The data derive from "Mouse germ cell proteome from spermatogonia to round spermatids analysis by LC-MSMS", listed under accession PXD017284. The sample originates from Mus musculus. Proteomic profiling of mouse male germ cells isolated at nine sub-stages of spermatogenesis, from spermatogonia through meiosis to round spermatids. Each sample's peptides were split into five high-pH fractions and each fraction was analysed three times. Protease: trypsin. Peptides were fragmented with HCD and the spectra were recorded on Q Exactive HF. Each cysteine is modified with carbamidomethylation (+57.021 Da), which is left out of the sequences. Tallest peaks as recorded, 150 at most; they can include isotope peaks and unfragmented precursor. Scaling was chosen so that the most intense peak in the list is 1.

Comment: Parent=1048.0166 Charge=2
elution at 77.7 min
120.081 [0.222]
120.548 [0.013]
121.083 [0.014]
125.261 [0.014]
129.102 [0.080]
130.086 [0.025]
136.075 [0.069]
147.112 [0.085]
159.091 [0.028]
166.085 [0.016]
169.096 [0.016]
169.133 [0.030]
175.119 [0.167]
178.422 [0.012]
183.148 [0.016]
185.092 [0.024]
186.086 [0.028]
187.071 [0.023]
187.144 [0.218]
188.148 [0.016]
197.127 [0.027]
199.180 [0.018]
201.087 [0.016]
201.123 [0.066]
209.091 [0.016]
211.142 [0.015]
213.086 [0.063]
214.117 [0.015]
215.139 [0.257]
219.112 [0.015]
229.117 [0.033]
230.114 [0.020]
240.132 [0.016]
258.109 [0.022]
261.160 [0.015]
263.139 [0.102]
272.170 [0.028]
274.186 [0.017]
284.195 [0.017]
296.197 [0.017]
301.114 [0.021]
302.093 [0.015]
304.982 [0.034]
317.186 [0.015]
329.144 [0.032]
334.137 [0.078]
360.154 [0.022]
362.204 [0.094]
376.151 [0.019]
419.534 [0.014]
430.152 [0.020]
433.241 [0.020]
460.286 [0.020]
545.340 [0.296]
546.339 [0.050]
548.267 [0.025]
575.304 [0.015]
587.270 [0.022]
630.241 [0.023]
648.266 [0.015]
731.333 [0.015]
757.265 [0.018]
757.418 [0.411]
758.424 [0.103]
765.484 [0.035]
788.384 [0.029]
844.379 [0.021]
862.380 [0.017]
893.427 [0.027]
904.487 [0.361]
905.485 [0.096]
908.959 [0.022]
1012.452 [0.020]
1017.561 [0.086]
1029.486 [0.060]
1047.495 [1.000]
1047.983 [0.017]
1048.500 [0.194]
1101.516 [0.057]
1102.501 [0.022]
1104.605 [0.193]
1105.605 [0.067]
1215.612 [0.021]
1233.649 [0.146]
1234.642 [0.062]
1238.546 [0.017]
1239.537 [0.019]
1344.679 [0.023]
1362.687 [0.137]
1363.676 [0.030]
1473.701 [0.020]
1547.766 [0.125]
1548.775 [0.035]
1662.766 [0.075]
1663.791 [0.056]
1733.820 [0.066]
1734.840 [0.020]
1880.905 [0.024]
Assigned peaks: 120.081 = immonium F; 121.083 = immonium F 13C; 175.119 = y1+; 185.092 = internal PD-CO; 186.086 = internal GQ; 187.071 = internal AD; 187.144 = a2+; 188.148 = a2+ 13C; 197.127 = b2-H2O+; 201.123 = internal SI; 213.086 = internal PD; 215.139 = b2+; 219.112 = internal FA; 230.114 = internal QE-CO; 258.109 = internal QE; 261.160 = internal LF; 274.186 = y2+; 301.114 = internal DGQ; 334.137 = internal FAD; 360.154 = internal FPD; 362.204 = b3+; 430.152 = internal DGQE; 433.241 = b4+; 545.340 = y5+; 546.339 = y5+ 13C; 548.267 = b5+; 587.270 = b6-H2O+; 757.418 = y7+; 758.424 = y7+ 13C; 844.379 = b8-H2O+; 862.380 = b8+; 904.487 = y8+; 905.485 = y8+ 13C; 1017.561 = y9+; 1104.605 = y10+; 1105.605 = y10+ 13C; 1215.612 = y11-H2O+; 1233.649 = y11+; 1344.679 = y12-H2O+; 1362.687 = y12+; 1473.701 = y13-NH3+; 1547.766 = y14+; 1548.775 = y14+ 13C; 1662.766 = y15+; 1733.820 = y16+; 1880.905 = y17+
Sequence: TLFADGQEESIFPDGTIVR
Estimated probability: 99%
Mods: none
Formula: C93H143N23O32
Calculated mass: 2094.0269 Da
Intensity explained: 60%